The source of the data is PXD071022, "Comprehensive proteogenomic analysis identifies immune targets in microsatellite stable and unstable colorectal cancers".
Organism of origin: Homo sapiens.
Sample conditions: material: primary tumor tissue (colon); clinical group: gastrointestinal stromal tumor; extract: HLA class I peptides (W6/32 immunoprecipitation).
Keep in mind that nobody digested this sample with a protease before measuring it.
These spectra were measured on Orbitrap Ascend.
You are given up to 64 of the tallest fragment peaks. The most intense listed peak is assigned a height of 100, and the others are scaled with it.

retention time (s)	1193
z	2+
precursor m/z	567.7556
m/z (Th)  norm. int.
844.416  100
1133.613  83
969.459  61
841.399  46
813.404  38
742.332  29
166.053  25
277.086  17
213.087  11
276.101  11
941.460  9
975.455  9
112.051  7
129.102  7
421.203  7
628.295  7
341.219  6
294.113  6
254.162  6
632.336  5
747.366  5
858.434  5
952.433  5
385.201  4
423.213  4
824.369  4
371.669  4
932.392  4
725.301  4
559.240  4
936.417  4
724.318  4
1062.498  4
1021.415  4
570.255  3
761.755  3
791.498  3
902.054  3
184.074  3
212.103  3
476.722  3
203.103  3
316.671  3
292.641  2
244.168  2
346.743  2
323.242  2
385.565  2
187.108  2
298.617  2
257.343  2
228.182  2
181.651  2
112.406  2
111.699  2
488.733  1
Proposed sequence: RPMNENVQM(ox)
Match probability: 0.99
Modified residues: oxidation on M9
Chemical formula: C44H75N15O16S2
Calculated mass: 1133.4958 Da
Intensity explained: 49%
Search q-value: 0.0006
Protein: Homocysteine-responsive endoplasmic reticulum-resident ubiquitin-like domain member 2 protein (HERPUD2, Q9BSE4)
Protein's organism: Homo sapiens
Order taken from the database: R1-P2, N4-E5
Annotation: y1 (166.053), b2 (254.162), y2-H2O (276.101), y2-NH3 (277.086), y2 (294.113), b6(2+) (371.669), b3 (385.201), b7(2+) (421.203), b8-NH3(2+) (476.722), precursor-NH3(2+) (559.240), b5 (628.295), b6-H2O (724.318), b6-NH3 (725.301), b6 (742.332), a7 (813.404), b7-NH3 (824.369), b7 (841.399), a8 (941.460), b8-NH3 (952.433), b8 (969.459)
Probably co-isolated: ASMPDNTAAQK (2+), giving y6 (632.336), y7 (747.366), y8 (844.416), y9 (975.455)